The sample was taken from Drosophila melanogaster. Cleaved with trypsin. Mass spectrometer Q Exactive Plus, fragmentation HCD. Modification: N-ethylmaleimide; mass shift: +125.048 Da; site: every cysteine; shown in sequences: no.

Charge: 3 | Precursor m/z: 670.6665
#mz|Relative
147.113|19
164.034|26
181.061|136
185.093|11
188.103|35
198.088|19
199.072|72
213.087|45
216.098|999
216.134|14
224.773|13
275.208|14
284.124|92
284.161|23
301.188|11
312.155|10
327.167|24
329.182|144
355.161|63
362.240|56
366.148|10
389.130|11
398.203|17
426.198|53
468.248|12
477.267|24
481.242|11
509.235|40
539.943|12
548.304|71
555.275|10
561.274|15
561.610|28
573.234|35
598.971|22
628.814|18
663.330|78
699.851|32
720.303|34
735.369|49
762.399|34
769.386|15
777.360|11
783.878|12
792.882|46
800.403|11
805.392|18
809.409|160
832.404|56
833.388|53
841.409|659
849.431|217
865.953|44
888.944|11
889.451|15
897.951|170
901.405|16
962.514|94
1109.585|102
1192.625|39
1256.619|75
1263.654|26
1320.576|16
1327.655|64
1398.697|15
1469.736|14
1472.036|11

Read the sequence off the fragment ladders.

The precursor ion at m/z 670.6665 carries charge 3+, so its neutral mass is 2008.978 Da.

The y series is read from the C-terminus and starts from water plus a proton (19.018):
y1 147.113: +128.095 = K
y2 275.208: +128.095 = K
y3 362.240: +87.032 = S
y4 477.267: +115.027 = D
y5 548.304: +71.037 = A
y6 663.330: +115.026 = D
y7 762.399: +99.069 = V
y8 849.431: +87.032 = S
y9 962.514: +113.083 = L/I
y10 1109.585: +147.071 = F
y11 1256.619: +147.034 = M(+15.99)
y12 1327.655: +71.036 = A
y13 1398.697: +71.042 = A
y14 1469.736: +71.039 = A
From the last y ion to the whole peptide (MH+): 540.25 = residues not identified by this step

The b ladder begins at 1.007 (a proton) and is read from the N-terminus:
b2 216.098: +215.091 = possibly N + T, or Q + S (order not shown)
b3 329.182: +113.084 = L/I
b 901.405: +572.223 = residues not identified by this step

The complement of y 1469.736 lies 212.07 from b 329.182: possibly D + P (order not shown)

Together the steps give [215.091 Da]L[212.07 Da]AAAM(+15.99)FLSVDADSKK, with each open stretch written as its mass. L is written for L/I.

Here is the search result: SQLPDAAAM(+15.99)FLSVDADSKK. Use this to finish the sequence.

- SQ: calculated 215.091, observed 215.091
- PD: calculated 212.080, observed 212.07
Total: 2008.978 Da calculated, 2008.978 Da from the precursor.

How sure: 99%
Matched peaks:
147.113,y1
185.093,int. PD-CO
188.103,a2
198.088,b2-H2O
199.072,b2-NH3
213.087,int. PD
216.098,b2
216.134,int. SK
275.208,y2
284.124,int. PDA
301.188,a3
312.155,b3-NH3
329.182,b3
355.161,int. PDAA
362.240,y3
366.148,int. AM(+15.99)F
389.130,int. DADS
426.198,int. PDAAA
477.267,y4
548.304,y5
561.274,y16+++
561.610,y16+++ M+1
573.234,int. PDAAAM(+15.99)
598.971,y17+++
628.814,y11++
663.330,y6
699.851,y13++
735.369,y14++
762.399,y7
783.878,y15-H2O++
792.882,y15++
809.409,y16-CH4SO++
832.404,y8-NH3
841.409,y16++
849.431,y8
865.953,y17-CH4SO++
888.944,y17-H2O++
889.451,y17-H2O++ M+1
897.951,y17++
901.405,b9
962.514,y9
1109.585,y10
1192.625,y11-CH4SO
1256.619,y11
1263.654,y12-CH4SO
1327.655,y12
1398.697,y13
1469.736,y14